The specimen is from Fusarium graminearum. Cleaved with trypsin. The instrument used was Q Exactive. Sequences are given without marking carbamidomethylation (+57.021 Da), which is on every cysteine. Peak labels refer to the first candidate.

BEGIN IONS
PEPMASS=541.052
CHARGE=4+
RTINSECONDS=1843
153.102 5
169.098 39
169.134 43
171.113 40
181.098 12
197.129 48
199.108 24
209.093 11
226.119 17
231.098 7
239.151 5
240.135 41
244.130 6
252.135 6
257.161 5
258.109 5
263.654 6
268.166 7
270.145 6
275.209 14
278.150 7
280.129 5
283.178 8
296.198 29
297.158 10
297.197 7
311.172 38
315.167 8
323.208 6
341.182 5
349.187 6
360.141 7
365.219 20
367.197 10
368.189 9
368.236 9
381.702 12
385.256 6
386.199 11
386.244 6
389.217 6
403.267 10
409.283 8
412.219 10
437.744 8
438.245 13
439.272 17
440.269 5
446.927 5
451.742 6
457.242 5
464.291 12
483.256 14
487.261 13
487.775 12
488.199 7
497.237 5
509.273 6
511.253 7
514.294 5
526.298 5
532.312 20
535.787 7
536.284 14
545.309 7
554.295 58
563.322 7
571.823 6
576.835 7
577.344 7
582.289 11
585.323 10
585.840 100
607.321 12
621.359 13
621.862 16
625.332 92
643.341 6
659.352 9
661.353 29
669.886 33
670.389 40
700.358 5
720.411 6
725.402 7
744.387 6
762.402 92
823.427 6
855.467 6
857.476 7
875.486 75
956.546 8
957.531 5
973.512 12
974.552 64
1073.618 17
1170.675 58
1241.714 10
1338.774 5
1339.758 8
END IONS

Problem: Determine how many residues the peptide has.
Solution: Number of residues: 21.

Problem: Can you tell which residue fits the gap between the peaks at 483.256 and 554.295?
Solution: The gap equals 71.039 and corresponds to alanine (A), which has a residue mass of 71.037.

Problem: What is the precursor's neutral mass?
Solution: Evaluating 4 × (m/z − 1.00728) gives 2160.179 Da.

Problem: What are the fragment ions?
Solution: 169.098 internal-PA, 169.134 internal-PV-28, 171.113 internal-PT-28, 181.098 internal-PT-18, 197.129 internal-PV, 199.108 internal-PT, 231.098 internal-TE, 240.135 internal-PAA, 244.130 internal-DK, 252.135 internal-APT-18, 257.161 internal-QK, 258.109 internal-EQ, 268.166 internal-APV, 270.145 internal-APT, 275.209 y(2), 296.198 internal-PVV, 297.158 b(3)-18, 311.172 internal-PAAA, 315.167 b(3), 341.182 internal-DKP, 360.141 internal-TEE, 365.219 internal-PAPV, 367.197 internal-APTP, 381.702 y(6)^2, 385.256 y(3)-18, 386.244 y(3)-17, 403.267 y(3), 409.283 internal-PVVL, 412.219 b(4), 438.245 y(7)^2, 446.927 y(12)^3, 451.742 b(10)-18^2, 464.291 internal-PAPVV, 483.256 b(5), 487.261 b(11)-18^2, 487.775 y(8)^2, 488.199 internal-TEEQ, 509.273 internal-PAAAPT, 514.294 y(4)-18, 526.298 a(6), 532.312 y(4), 535.787 b(12)-18^2, 536.284 b(6)-18, 554.295 b(6), 563.322 internal-PTPAPV, 576.835 y(10)-18^2, 585.323 b(13)-18^2, 585.840 y(10)^2, 607.321 b(7)-18, 621.359 y(11)^2, 621.862 y(11)^2+i, 625.332 b(7), 643.341 y(5)-18, 661.353 y(5), 669.886 y(12)^2, 670.389 y(12)^2+i, 720.411 y(13)^2, 744.387 y(6)-18, 762.402 y(6), 823.427 b(9), 857.476 y(7)-18, 875.486 y(7), 956.546 y(8)-18, 957.531 y(8)-17, 973.512 b(11)-18, 974.552 y(8), 1073.618 y(9), 1170.675 y(10), 1241.714 y(11), 1338.774 y(12)

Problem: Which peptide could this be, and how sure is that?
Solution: {"ADKPAAAPTPAPVVLTEEQKK": 0.99}

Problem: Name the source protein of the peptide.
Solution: RING-CH-type domain-containing protein (MDCFG202_LOCUS389565, A0A9N8WV03, Gibberella zeae), residues 640 to 660.

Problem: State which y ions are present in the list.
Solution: y2, y3, y4, y5, y6, y7, y8, y9, y10, y11, y12 and y13.

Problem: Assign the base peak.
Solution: Assignment for m/z 585.840: y(10)^2, i.e. the last 10 residues (PVVLTEEQKK), charge 2+.